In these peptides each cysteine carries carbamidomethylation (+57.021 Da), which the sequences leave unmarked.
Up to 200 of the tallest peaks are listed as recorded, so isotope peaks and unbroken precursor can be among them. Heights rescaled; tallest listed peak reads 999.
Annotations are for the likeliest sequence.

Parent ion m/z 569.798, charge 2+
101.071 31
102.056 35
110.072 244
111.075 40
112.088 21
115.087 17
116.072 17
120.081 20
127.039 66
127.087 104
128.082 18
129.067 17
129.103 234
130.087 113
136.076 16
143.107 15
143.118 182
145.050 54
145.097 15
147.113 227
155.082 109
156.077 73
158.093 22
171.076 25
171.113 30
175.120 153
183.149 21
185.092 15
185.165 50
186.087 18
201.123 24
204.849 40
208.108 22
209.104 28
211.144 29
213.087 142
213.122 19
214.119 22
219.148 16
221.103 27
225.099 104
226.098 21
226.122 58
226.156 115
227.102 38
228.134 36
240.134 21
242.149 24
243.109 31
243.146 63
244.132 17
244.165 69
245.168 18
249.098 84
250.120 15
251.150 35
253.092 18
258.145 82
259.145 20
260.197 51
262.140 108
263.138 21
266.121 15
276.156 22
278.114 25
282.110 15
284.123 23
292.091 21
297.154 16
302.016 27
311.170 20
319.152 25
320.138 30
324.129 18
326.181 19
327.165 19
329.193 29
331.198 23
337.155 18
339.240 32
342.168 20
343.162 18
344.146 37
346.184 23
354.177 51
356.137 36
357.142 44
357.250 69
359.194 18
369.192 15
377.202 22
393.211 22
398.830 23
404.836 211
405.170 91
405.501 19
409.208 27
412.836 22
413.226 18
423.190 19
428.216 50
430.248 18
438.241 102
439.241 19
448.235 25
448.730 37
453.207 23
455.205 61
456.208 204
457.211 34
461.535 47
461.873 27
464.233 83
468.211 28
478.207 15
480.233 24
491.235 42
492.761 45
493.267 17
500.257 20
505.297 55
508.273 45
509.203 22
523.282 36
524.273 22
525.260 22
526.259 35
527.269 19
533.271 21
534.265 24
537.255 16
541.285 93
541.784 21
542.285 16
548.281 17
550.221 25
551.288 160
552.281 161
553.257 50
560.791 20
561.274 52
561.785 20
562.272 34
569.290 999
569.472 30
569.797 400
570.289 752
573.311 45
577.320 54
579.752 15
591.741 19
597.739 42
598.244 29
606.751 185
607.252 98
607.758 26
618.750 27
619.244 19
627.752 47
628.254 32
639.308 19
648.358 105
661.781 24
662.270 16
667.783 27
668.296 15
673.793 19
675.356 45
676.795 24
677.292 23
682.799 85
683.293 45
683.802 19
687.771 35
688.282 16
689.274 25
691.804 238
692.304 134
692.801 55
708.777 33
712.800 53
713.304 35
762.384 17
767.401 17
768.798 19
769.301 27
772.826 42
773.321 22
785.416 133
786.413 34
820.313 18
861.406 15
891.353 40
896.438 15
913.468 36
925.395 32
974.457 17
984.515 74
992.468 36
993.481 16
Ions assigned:
ion	m/z
y1 +K	147.113
y2 +E	276.156
y3 +T	377.202
y4 +S	464.233
y5 +I	577.320
y6 +A	648.358
y7 +H	785.416
y7²⁺	393.211
y8 +Q	913.468
y9 +A	984.515
y9²⁺	492.761
y10²⁺ +P	541.285
b2 +GP	155.082
b3 +A	226.122
b4 +Q	354.177
b5 +H	491.235
b7 +AI	675.356
b8 +S	762.384
b10 +TE	992.468
y1-H2O	129.103
y1-NH3	130.087
y2-H2O	258.145
y3-H2O	359.194
y7-H2O	767.401
y8-NH3	896.438
y8-H2O²⁺	448.235
y8-NH3²⁺	448.730
b3-H2O	208.108
b4-NH3	337.155
b10-H2O	974.457
a2	127.087
a4	326.181
parent-H2O²⁺	560.791
parent-NH3²⁺	561.274
parent²⁺	569.797
internal-PAQ	297.154
imm(Q)	101.071
imm(E)	102.056
imm(H)	110.072
imm(H) 13C	111.075
y9²⁺ 13C	493.267
y10²⁺ 13C	541.784
y10²⁺ 13C2	542.285
y7 13C	786.413
Top hit: GPAQHAISTEK
Est. probability: 99%
Elemental formula: C48H79N15O17; Theoretical neutral mass: 1137.5778 Da; Bond coverage: 10 of 10; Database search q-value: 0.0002; Protein: 14 kDa phosphohistidine phosphatase (PHPT1, Q9NRX4); Location: 98-108; Residues the ladder does not order: none

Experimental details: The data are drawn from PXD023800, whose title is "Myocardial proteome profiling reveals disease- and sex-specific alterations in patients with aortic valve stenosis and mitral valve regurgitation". The analysed material came from Homo sapiens. Sample conditions: run type: pooled QC; method: Q Exactive HF-X, label-free data-dependent acquisition, unfractionated. Digestion enzyme: trypsin. MS2 fragmentation method: HCD.